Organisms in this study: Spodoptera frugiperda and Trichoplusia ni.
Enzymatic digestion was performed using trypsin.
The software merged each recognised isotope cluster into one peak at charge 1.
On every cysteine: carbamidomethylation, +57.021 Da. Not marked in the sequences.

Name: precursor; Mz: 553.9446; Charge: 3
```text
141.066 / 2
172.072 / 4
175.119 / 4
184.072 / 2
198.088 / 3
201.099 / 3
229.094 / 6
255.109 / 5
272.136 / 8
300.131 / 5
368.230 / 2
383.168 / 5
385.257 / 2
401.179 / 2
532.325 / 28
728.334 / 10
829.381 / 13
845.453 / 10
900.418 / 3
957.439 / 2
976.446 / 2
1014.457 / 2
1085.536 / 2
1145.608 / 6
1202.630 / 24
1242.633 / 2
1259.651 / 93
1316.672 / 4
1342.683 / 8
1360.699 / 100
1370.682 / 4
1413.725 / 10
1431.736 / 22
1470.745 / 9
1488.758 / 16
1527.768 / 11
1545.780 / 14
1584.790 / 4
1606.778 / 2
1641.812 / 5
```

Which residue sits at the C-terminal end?
R, arginine.

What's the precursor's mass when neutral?
1658.812 Da, the result of (m/z minus 1.00728) times 3.

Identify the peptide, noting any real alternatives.
GGGGATGGGSRPTDFPLR
Chance of being right: 99%

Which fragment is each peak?
b3 at 172.072, y1 at 175.119, a4 at 201.099, b4 at 229.094, a5 at 272.136, b5 at 300.131, y3-NH3 at 368.230, b6-H2O at 383.168, y3 at 385.257, b6 at 401.179, y4 at 532.325, y7 at 845.453, y10 at 1145.608, y11 at 1202.630, y12-NH3 at 1242.633, y12 at 1259.651, y13-H2O at 1342.683, y13 at 1360.699, y14-H2O at 1413.725, y14 at 1431.736, y15-H2O at 1470.745, y15 at 1488.758, y16-H2O at 1527.768, y16 at 1545.780, y17-H2O at 1584.790

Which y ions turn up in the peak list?
y1, y3, y4, y7, y10, y11, y12, y13, y14, y15 and y16.

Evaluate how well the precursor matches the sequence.
The m/z calculates to 553.9448, so the error is -0.3 ppm.